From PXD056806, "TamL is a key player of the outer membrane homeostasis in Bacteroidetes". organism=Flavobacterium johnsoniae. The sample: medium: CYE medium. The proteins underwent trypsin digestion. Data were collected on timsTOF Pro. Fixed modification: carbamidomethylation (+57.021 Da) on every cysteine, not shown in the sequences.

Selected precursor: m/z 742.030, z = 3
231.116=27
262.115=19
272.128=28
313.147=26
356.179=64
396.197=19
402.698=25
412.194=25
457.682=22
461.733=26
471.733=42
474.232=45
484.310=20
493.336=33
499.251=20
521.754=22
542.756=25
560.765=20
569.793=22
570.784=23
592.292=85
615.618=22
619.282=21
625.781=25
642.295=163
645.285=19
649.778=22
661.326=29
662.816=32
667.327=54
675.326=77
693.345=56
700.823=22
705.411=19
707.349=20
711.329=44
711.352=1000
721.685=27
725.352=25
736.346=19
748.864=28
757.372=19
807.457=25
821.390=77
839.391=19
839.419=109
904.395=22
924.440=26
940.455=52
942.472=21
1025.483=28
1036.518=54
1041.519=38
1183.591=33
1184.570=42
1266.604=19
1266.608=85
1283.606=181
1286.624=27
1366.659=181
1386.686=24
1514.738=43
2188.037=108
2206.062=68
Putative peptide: GLIVHQGTDDFTTQPT[-18.0106]GNAGGR
Estimated probability: 35%
Peak annotations: y8 2+ = 356.179, y10-H2O 2+ = 461.733, b11 2+ = 592.292, b13 2+ = 693.345, y14-H2O 2+ = 700.823, b7 = 705.411, y8 = 711.352, p-NH3 3+ = 736.346, b14-NH3 2+ = 748.864, b14 2+ = 757.372, y9-H2O = 821.390, y9 = 839.419, b18-NH3 2+ = 924.440, y10 = 940.455, b21 2+ = 1025.483, b10 = 1036.518, y11 = 1041.519, b11 = 1183.591, b12-H2O = 1266.608